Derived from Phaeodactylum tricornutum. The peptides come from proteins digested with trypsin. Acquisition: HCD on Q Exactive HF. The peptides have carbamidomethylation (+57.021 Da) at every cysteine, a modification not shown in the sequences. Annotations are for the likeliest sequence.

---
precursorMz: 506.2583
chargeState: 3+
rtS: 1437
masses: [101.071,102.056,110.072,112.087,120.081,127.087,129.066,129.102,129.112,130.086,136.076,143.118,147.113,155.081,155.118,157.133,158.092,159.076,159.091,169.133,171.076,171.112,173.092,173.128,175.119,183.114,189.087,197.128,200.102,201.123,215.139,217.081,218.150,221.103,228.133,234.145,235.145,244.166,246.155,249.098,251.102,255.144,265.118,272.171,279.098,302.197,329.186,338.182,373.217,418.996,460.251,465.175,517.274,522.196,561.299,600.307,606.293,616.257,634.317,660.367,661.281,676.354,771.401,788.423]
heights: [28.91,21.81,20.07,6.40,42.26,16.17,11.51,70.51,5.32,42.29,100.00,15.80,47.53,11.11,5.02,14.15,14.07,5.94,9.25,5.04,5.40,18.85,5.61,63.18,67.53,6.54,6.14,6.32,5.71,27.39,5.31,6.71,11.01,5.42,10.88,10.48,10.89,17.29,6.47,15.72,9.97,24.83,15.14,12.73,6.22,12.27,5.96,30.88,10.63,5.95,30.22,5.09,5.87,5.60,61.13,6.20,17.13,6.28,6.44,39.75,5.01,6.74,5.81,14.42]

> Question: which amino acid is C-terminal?
Arginine (R).

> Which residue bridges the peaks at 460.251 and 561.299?
The residue mass of threonine (T) is 101.048, which matches the gap of 101.048.

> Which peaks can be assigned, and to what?
175.119 = y1, 272.171 = y2, 373.217 = y3, 460.251 = y4, 561.299 = y5, 660.367 = y6, 788.423 = y7, 171.112 = b2, 616.257 = b6, 158.092 = y1-NH3, 255.144 = y2-NH3, 771.401 = y7-NH3, 143.118 = a2, 101.071 = Imm-Q, 112.087 = Imm-R-NH3, 129.112 = Imm-R

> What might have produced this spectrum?
VAQDDSLQVTSTPR
ID confidence: 99%
Other candidates: -

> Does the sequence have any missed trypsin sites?
No missed cleavages.

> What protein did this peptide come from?
ABC transporter domain-containing protein (PTTT1_LOCUS159, A0A8J9TC08), residues 79 to 92.

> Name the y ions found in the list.
y1, y2, y3, y4, y5, y6 and y7.